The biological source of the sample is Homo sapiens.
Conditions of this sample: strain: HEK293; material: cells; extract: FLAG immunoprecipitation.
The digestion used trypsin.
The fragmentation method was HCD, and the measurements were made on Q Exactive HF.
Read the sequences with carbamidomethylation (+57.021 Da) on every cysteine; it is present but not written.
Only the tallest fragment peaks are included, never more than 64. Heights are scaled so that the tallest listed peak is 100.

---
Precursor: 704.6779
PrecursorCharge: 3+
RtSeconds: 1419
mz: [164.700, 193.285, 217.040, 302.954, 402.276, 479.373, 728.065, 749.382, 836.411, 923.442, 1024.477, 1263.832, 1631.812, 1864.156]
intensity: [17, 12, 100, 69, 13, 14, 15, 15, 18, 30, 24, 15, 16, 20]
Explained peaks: y9 at 749.382; y10 +S at 836.411; y11 +S at 923.442; y12 +T at 1024.477
Top candidate: [+42.0106]-ASRKEGTGSTATSSSSTAGAAGK
Match confidence: weak, 45%
Not ruled out: ASRK[+42.0106]EGTGSTATSSSSTAGAAGK [very weak, 10%]
Measured neutral mass: 2111.012 Da